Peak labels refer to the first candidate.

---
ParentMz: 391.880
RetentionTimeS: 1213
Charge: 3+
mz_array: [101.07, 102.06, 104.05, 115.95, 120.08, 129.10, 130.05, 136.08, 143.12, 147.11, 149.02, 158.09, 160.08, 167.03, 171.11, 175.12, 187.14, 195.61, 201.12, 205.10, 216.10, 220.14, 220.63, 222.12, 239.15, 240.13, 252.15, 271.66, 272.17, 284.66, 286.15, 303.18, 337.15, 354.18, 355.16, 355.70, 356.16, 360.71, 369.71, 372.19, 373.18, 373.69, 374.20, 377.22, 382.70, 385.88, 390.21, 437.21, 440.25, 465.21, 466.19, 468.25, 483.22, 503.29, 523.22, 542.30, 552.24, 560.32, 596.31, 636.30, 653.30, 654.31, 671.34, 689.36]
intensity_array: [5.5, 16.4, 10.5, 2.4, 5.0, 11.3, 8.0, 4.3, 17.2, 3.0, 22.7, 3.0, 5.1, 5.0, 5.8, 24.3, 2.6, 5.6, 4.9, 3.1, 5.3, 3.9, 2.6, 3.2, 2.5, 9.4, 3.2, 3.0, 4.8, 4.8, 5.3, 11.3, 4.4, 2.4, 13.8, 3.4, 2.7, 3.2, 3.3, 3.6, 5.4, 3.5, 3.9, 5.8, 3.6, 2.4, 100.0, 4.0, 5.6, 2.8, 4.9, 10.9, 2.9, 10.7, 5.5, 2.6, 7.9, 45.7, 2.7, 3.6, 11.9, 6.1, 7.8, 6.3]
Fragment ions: 175.12 [y1 +R], 303.18 [y2 +Q], 390.21 [y3 +S], 195.61 [y3^2], 503.29 [y4 +L], 252.15 [y4^2], 560.32 [y5 +G], 689.36 [y6 +E], 372.19 [b3 +QKD], 671.34 [b6 +LEG], 158.09 [y1-17], 286.15 [y2-17], 373.18 [y3-17], 542.30 [y5-18], 271.66 [y5-18^2], 239.15 [b2-18], 240.13 [b2-17], 354.18 [b3-18], 355.16 [b3-17], 468.25 [b4-17], 596.31 [b5-18], 654.31 [b6-17], 101.07 [a1], 385.88 [precursor-18^3], 143.12 [internal GL-28], 171.11 [internal GL], 201.12 [internal LS], 216.10 [internal SQ], 102.06 [E immonium]
Proposed peptide: QKDLEGLSQR
Confidence: 0.99
Lower-ranked matches: none found
PTMs: none | Backbone bonds with an ion: 7 of 9 | Organism: Homo sapiens | Residues whose order the peaks leave open: Q1-D3

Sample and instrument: Source organism: Homo sapiens. Conditions of this sample: strain: HUVEC; material: endothelial cell lysate immunoprecipitate; treatment: untreated; time: 0 min; method: nanoLC-MS/MS Q Exactive, label-free DDA. Fragmented using HCD.